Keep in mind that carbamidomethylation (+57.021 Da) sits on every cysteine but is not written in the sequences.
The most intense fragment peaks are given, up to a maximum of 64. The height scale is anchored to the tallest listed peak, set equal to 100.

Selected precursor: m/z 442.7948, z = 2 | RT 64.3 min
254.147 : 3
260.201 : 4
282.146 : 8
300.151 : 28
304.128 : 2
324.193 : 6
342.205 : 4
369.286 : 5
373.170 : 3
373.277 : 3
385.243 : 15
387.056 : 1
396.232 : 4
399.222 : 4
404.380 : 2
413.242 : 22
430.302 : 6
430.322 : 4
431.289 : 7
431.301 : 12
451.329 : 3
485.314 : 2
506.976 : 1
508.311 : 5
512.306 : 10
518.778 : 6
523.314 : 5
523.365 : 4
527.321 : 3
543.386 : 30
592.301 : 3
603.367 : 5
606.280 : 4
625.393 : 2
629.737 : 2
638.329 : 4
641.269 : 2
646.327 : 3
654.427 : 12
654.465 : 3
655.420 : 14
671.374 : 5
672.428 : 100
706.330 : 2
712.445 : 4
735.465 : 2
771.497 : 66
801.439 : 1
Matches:
  LVELGLIK [0.90]
  IVELGLLK [0.05]
These differ only by I and L, which have the same mass.
Elemental formula: C42H77N9O11
Mass error: +0.9 ppm
Intensity explained: 60%
Bonds covered: 6 of 7
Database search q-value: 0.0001
Ion assignments under the best match: y2 +IK at 260.201, y3 +L at 373.277, y4 +G at 430.302, y5 +L at 543.386, y6 +E at 672.428, y7 +V at 771.497, b3 +LVE at 342.205, b5 +LG at 512.306, b6 +L at 625.393, y6-18 at 654.427, b3-18 at 324.193, VELG internal at 399.222, ELGL internal at 413.242

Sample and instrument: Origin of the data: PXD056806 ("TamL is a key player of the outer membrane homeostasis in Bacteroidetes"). The sample is from Flavobacterium johnsoniae. The sample: medium: CYE medium. Digestion enzyme: trypsin. Tandem mass spectra were obtained on timsTOF Pro.